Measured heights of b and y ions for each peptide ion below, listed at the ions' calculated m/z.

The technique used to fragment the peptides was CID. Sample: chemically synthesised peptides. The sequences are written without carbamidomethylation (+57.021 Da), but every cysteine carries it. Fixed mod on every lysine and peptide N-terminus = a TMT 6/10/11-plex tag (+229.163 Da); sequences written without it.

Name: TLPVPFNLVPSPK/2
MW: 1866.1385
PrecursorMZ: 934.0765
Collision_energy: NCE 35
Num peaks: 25
331.218 9 b1
376.276 6 y1
444.302 25 b2
473.328 46 y2
541.355 5 b3
560.361 4 y3
614.369 1 y9(2+)
640.423 40 b4
657.413 100 y4
712.429 2 y11(2+)
737.476 1 b5
756.482 13 y5
768.971 3 y12(2+)
869.566 5 y6
884.544 5 b6
983.609 4 y7
998.587 8 b7
1111.671 21 b8
1130.677 2 y8
1210.740 54 b9
1227.730 34 y9
1326.798 1 y10
1394.824 7 b11
1423.851 21 y11
1536.935 2 y12

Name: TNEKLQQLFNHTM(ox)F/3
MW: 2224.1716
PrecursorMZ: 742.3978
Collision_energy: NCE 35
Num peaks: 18
313.122 4 y2
414.169 4 y3
466.284 7 b4(2+)
522.826 4 b5(2+)
551.228 7 y4
574.303 4 b3
586.856 28 b6(2+)
650.885 30 b7(2+)
665.271 7 y5
707.427 35 b8(2+)
780.961 46 b9(2+)
812.340 7 y6
826.445 4 y11(2+)
837.983 100 b10(2+)
906.512 59 b11(2+)
925.424 4 y7
947.988 11 y13(2+)
957.036 22 b12(2+)

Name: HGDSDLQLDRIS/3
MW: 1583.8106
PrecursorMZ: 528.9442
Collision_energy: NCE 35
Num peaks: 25
219.134 1 y2
270.142 2 b3(2+)
302.177 1 y5(2+)
313.658 2 b4(2+)
366.206 6 y6(2+)
367.229 1 b1
371.172 35 b5(2+)
375.235 4 y3
422.748 5 y7(2+)
427.714 33 b6(2+)
490.262 26 y4
491.743 100 b7(2+)
539.278 3 b3
548.285 25 b8(2+)
603.346 45 y5
605.799 5 b9(2+)
609.802 1 y11(2+)
626.310 3 b4
683.849 21 b10(2+)
731.405 22 y6
740.391 30 b11(2+)
741.336 17 b5
844.489 2 y7
854.421 9 b6
982.479 1 b7

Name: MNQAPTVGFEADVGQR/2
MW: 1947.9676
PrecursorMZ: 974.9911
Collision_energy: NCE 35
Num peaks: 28
360.199 4 y3
361.211 10 b1
459.267 82 y4
475.254 17 b2
574.294 5 y5
603.312 55 b3
645.331 19 y6
673.839 5 y13(2+)
674.349 66 b4
771.402 3 b5
774.374 5 y7
872.450 16 b6
921.442 5 y8
978.464 5 y9
1028.540 7 b8
1077.532 8 y10
1175.608 8 b9
1178.580 5 y11
1275.633 100 y12
1304.651 16 b10
1346.670 25 y13
1375.688 5 b11
1474.729 7 y14
1490.715 53 b12
1588.771 14 y15
1589.783 13 b13
1646.805 2 b14
1774.863 5 b15

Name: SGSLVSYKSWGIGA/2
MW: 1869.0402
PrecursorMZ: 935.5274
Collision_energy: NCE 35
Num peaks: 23
317.202 2 b1
374.224 2 b2
461.256 7 b3
574.340 15 b4
640.884 21 b8(2+)
673.408 16 b5
684.400 24 b9(2+)
705.403 2 y11(2+)
748.919 2 y12(2+)
760.440 9 b6
777.440 32 b10(2+)
805.951 100 b11(2+)
862.493 80 b12(2+)
891.004 34 b13(2+)
947.551 5 y7
1110.615 8 y8
1197.646 18 y9
1280.761 4 b8
1296.715 7 y10
1367.793 2 b9
1409.799 2 y11
1496.831 1 y12
1553.873 2 b10

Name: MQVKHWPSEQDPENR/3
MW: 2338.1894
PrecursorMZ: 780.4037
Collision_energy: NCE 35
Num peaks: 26
289.162 9 y2
361.211 1 b1
473.301 4 b4(2+)
489.269 3 b2
515.257 79 y4
541.831 27 b5(2+)
588.338 2 b3
629.278 2 y10(2+)
634.871 29 b6(2+)
683.397 3 b7(2+)
697.808 3 y11(2+)
726.913 4 b8(2+)
758.343 29 y6
791.434 4 b9(2+)
855.464 3 b10(2+)
876.437 3 y12(2+)
912.977 100 b11(2+)
925.971 1 y13(2+)
945.596 2 b4
974.417 2 y8
990.000 2 y14(2+)
1026.025 12 b13(2+)
1071.470 22 y9
1082.655 10 b5
1257.549 3 y10
1268.734 5 b6

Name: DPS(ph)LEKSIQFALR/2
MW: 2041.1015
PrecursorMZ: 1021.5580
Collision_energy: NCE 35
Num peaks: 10
345.197 5 b1
800.937 100 y11(2+)
834.483 3 y7
849.463 9 y12(2+)
851.375 2 b5
934.502 1 b12(2+)
1191.741 2 y8
1433.868 1 y10
1600.866 4 y11
1697.919 5 y12

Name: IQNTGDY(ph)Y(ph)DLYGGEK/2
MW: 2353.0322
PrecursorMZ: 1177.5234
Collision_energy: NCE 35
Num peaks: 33
343.254 14 b1
376.276 33 y1
471.313 26 b2
505.318 9 y2
562.340 11 y3
585.356 30 b3
619.361 44 y4
627.286 3 y8(2+)
686.403 26 b4
743.425 18 b5
782.425 37 y5
806.315 3 y10(2+)
834.825 4 y11(2+)
858.452 55 b6
885.349 36 y12(2+)
895.509 100 y6
942.371 3 y13(2+)
1006.400 12 y14(2+)
1010.536 26 y7
1101.482 18 b7
1253.565 7 y8
1344.511 7 b8
1459.538 42 b9
1496.595 45 y9
1572.622 12 b10
1611.622 5 y10
1668.643 27 y11
1735.686 17 b11
1769.691 14 y12
1792.707 4 b12
1849.728 2 b13
1883.734 8 y13
1978.771 14 b14

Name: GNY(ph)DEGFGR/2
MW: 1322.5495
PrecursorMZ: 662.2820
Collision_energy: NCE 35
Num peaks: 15
232.140 3 y2
287.192 2 b1
379.209 4 y3
401.235 5 b2
436.230 36 y4
565.273 85 y5
644.264 7 b3
680.300 6 y6
759.291 100 b4
888.334 31 b5
923.329 2 y7
945.355 11 b6
1037.372 3 y8
1092.424 12 b7
1149.445 10 b8

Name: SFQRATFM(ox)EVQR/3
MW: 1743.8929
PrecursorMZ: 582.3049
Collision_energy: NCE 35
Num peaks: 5
374.719 50 b4(2+)
402.246 50 y3
672.334 50 b9(2+)
721.869 100 b10(2+)
785.898 100 b11(2+)